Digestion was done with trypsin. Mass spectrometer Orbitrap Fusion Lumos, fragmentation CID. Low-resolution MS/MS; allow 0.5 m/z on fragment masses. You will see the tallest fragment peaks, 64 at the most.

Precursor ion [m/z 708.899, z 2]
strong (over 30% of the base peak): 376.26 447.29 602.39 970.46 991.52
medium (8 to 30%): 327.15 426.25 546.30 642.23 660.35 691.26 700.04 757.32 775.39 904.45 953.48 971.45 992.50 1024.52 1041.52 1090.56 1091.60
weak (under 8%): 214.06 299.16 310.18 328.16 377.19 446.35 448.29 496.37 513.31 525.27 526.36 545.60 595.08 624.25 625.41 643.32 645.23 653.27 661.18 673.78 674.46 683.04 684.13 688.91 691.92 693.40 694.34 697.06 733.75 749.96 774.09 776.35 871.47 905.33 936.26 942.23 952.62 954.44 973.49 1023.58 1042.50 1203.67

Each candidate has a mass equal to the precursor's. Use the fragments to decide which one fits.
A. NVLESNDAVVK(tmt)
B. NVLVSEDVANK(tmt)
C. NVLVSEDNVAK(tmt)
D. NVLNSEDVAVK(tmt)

Choice C, NVLVSEDNVAK(tmt). How many b and y ions match? 10 for A, 17 for B, 21 for C and 12 for D.

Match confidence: 99%
Annotated peaks: 214.06: b2, 299.16: a3, 310.18: b3-NH3, 327.15: b3, 376.26: y1, 377.19: y1 M+1, 426.25: b4, 447.29: y2, 448.29: y2 M+1, 513.31: b5, 546.30: y3, 602.39: y9^2, 624.25: b6-H2O, 642.23: b6, 660.35: y4, 661.18: y4 M+1, 700.04: prec-H2O^2, 757.32: b7, 775.39: y5, 776.35: y5 M+1, 871.47: b8, 904.45: y6, 905.33: y6 M+1, 953.48: b9-NH3, 954.44: b9-NH3 M+1, 970.46: b9, 971.45: b9 M+1, 973.49: y7-H2O, 991.52: y7, 992.50: y7 M+1, 1023.58: b10-H2O, 1024.52: b10-NH3, 1041.52: b10, 1042.50: b10 M+1, 1090.56: y8, 1091.60: y8 M+1, 1203.67: y9